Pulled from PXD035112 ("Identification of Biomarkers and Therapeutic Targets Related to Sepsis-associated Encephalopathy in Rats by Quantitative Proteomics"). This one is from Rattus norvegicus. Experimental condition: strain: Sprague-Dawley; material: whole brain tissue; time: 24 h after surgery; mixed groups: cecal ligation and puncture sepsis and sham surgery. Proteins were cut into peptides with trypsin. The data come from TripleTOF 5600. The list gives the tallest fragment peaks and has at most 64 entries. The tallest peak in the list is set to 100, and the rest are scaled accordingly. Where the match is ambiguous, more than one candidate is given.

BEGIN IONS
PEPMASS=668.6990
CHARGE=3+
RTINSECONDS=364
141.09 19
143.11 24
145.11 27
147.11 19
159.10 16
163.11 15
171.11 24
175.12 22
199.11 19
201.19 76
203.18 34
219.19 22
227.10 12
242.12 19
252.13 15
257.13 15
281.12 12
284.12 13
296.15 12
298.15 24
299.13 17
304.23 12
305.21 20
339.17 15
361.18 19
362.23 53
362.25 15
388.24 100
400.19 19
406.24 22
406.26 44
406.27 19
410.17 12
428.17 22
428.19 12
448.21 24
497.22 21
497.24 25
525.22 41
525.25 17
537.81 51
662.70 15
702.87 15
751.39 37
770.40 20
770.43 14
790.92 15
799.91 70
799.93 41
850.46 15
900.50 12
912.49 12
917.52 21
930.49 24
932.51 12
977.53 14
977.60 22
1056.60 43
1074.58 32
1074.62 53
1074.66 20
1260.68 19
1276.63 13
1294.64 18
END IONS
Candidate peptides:
- (itraq8)-TPPGSGEPPK(itraq8)SGER 99%
PTMs: an iTRAQ 8-plex tag on the N-terminus and an iTRAQ 8-plex tag on K10
Calculated mass: 2003.0897 Da
Error: -7.3 ppm
Matched intensity: 33%
Bonds covered: 8 of 13
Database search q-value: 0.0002
Order not shown by the fragments: G4-S5, G6-E7, P8-K10, G12-E13
Annotation:
y1	175.12
internal PPG	252.13
internal GEP	284.12
internal PGSG	299.13
whole tag	305.21
y3	361.18
b1	406.26
y4	448.21
y7²⁺	537.81
prec-H2O³⁺	662.70
y11²⁺	702.87
y12²⁺	751.39
b10-NH3²⁺	770.43
y13-H2O²⁺	790.92
y13²⁺	799.93
internal PPK(itraq8)SGE	900.50
b7	930.49
y7-H2O	1056.60
y7	1074.62
y9	1260.68